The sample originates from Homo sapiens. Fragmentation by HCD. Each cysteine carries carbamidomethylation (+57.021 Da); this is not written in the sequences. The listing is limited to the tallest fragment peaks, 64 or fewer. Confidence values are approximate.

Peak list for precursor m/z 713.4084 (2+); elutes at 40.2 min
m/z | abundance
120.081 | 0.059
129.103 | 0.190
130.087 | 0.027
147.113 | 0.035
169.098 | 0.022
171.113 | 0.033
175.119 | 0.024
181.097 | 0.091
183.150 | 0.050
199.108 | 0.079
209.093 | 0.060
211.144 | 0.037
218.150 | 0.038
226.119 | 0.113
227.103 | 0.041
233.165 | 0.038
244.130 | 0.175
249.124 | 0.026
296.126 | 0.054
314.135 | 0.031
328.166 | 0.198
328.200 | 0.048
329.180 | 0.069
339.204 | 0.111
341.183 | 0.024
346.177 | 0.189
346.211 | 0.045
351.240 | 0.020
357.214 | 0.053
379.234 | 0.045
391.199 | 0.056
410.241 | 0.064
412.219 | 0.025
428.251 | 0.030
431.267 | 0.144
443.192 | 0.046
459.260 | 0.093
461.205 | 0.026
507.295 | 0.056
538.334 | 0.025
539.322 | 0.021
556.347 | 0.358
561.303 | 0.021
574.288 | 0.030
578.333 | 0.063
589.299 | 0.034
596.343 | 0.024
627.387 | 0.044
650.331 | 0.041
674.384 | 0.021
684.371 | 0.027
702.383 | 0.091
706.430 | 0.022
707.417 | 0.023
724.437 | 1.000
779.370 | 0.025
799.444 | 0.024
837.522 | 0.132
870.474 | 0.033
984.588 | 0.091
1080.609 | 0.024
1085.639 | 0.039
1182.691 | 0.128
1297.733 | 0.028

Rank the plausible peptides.
KDPTFIPAPIQAK
Assignment confidence: confident, 99%
Alternative assignments: none found

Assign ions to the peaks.
724.437	y7
556.347	y5
328.166	internal-PTF-H2O
129.103	y1-H2O
346.177	internal-PTF
244.130	b2
837.522	y8
1182.691	y11
226.119	b2-H2O
339.204	internal-PIQ
459.260	internal-PTFI
702.383	b6
984.588	y9
181.097	internal-PT-H2O
199.108	internal-PT
329.180	y3-NH3
410.241	internal-APIQ
578.333	internal-PAPIQA
120.081	Imm-F
507.295	internal-PAPIQ
296.126	internal-DPT-H2O
183.150	internal-IP-CO
328.200	y3-H2O
346.211	y3
379.234	internal-IPAP
627.387	y6
227.103	b2-NH3
1085.639	y10
218.150	y2
211.144	internal-IP
147.113	y1
589.299	b5
870.474	b8
171.113	internal-PT-CO
314.135	internal-DPT
684.371	b6-H2O
130.087	y1-NH3
249.124	internal-TF
461.205	internal-DPTF
1080.609	b10
341.183	b3
799.444	b7
707.417	y7-NH3
169.098	internal-PA
561.303	a5
674.384	a6
539.322	y5-NH3